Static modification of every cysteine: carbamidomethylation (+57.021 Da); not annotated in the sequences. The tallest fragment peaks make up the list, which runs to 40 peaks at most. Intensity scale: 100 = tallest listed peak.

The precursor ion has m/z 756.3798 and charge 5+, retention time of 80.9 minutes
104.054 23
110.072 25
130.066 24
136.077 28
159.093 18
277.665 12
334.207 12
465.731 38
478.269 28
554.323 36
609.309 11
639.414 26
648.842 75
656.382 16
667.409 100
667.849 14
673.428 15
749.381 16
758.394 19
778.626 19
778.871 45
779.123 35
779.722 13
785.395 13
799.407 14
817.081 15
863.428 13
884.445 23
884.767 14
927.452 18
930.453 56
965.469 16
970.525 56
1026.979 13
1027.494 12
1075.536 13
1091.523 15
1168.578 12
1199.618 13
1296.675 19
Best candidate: RIFHLPPQEDTYVEVDLEHEWTIPSHMPFSK
Conf.: 0.90
Calculated monoisotopic mass: 3776.8297 Da
Error: +8.7 ppm
Bonds covered: 8 of 30
Protein's organism: Homo sapiens
Observed mass: 3776.863 Da
Stretches of unproven order: R1-H4, P6-T11, V13-E14, V15-I23, P24-H26, P28-K31
Fragment annotation:
  104.054 imm. M
  110.072 imm. H
  136.077 imm. Y
  159.093 imm. W
  277.665 b4²⁺
  334.207 b5²⁺
  465.731 y8²⁺
  478.269 y4
  554.323 b4
  609.309 y5
  639.414 a5
  667.409 b5
  667.849 b11²⁺
  749.381 b12²⁺
  863.428 b14²⁺
  930.453 y8

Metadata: The sample was prepared from Homo sapiens. Sample details: extract: whole proteome; method: triplex SILAC (light/medium/heavy), basic reversed-phase fractionation, Q Exactive; silac mix: light DMSO, medium lenalidomide 1 uM, heavy lenalidomide 10 uM; fraction: 18. Enzymatic digestion was performed using trypsin. Fragmentation: HCD.